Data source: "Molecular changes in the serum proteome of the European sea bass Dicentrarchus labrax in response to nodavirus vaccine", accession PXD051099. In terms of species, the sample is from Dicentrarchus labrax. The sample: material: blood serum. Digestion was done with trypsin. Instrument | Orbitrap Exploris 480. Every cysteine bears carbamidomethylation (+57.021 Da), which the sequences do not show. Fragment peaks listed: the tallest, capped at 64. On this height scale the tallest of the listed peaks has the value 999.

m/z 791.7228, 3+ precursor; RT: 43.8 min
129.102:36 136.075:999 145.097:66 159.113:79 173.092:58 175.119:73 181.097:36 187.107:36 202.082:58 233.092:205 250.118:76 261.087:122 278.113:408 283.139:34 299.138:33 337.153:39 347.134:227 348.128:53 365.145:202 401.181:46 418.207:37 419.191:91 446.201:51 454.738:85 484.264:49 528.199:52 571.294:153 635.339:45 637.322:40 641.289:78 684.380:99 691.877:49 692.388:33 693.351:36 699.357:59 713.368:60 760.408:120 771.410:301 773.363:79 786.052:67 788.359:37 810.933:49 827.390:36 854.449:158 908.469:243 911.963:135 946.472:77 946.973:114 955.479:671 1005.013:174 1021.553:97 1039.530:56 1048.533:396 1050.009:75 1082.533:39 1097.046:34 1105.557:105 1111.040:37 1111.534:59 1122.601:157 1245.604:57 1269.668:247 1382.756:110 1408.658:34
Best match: YNSVSDSTHLFTLHSISHATR
Estimated confidence: 0.99
PTMs: none
Formula: C103H157N31O34
Monoisotopic mass: 2372.1509 Da
Error: -1.8 ppm
Explained intensity: 83%
Cleavages seen: 18 of 20
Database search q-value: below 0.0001
Protein: Cystatin kininogen-type domain-containing protein (kng1, A0A8P4KQN8)
Protein's organism: Dicentrarchus labrax
Measured neutral mass: 2372.147 Da
Peak labels: 136.075 [Y immonium] | 145.097 [int AT-CO] | 159.113 [int SV-CO] | 173.092 [int AT] | 175.119 [y1] | 187.107 [int SV] | 202.082 [int NS] | 250.118 [a2] | 261.087 [b2-NH3] | 278.113 [b2] | 337.153 [a3] | 347.134 [b3-H2O] | 365.145 [b3] | 446.201 [b4-H2O] | 454.738 [y8²⁺] | 484.264 [y4] | 571.294 [y5] | 635.339 [y11²⁺] | 684.380 [y6] | 691.877 [y12²⁺] | 699.357 [y19³⁺] | 760.408 [y13²⁺] | 771.410 [y7] | 786.052 [p-NH3³⁺] | 810.933 [y14²⁺] | 854.449 [y15²⁺] | 908.469 [y8] | 911.963 [y16²⁺] | 946.472 [y17-H2O²⁺] | 946.973 [y17-NH3²⁺] | 955.479 [y17²⁺] | 1005.013 [y18²⁺] | 1021.553 [y9] | 1039.530 [y19-H2O²⁺] | 1048.533 [y19²⁺] | 1097.046 [y20-NH3²⁺] | 1105.557 [y20²⁺] | 1122.601 [y10] | 1269.668 [y11] | 1382.756 [y12]